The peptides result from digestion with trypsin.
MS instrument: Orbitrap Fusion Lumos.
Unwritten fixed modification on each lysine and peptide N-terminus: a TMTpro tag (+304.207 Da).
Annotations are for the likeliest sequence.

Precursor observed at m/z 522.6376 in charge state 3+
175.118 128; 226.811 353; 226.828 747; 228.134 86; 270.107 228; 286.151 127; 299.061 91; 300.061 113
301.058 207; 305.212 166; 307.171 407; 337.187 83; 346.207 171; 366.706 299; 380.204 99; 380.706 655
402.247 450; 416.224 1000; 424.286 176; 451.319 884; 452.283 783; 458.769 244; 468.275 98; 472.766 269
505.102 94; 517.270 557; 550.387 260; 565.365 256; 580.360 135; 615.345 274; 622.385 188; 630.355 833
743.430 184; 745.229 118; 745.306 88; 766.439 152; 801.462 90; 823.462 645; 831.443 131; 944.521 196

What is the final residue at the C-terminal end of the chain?
Arginine [R].

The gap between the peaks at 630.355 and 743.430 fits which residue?
The match is leucine or isoleucine (L/I): gap 113.075, residue mass 113.084.

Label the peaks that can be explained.
175.118 is y1; 402.247 is y3; 517.270 is y4; 630.355 is y5; 743.430 is y6; 944.521 is y9; 472.766 is y9²⁺; 452.283 is b1; 565.365 is b2; 622.385 is b3; 766.439 is b5; 823.462 is b6; 286.151 is y2-NH3; 307.171 is y5-NH3²⁺; 424.286 is a1; 228.134 is int. VQ; 305.212 is tag ion

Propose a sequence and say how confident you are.
1. FIGSGGILDVQR (confident)